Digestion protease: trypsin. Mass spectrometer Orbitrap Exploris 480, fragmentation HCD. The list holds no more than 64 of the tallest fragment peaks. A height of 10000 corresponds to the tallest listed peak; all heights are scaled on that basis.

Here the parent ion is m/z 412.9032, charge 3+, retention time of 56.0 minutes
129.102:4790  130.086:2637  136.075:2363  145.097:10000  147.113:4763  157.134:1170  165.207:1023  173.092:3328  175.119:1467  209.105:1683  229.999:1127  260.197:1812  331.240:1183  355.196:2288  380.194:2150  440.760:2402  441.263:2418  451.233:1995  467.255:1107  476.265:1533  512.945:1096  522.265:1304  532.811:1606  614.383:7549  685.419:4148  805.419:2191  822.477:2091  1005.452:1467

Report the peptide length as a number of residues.
12 residues.

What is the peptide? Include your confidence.
1. TALEHAPSVALK (confident, 99%)

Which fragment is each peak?
y1-H2O+ = 129.10, y1-NH3+ = 130.09, a2+ = 145.10, y1+ = 147.11, b2+ = 173.09, HA internal = 209.11, y2+ = 260.20, y3+ = 331.24, APSV internal = 355.20, LEH internal = 380.19, ALEH internal = 451.23, y9-H2O++ = 467.26, y9++ = 476.27, y10++ = 532.81, y6+ = 614.38, y7+ = 685.42, y8+ = 822.48

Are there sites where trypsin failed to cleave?
Missed sites: 0.

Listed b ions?
b2.

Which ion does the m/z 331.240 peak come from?
m/z 331.240 represents y3+, namely the last 3 residues (ALK), charge 1+.

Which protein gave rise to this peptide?
Nuclear factor of activated T-cells, cytoplasmic 1 (Nfatc1, O88942), residues 340 to 351.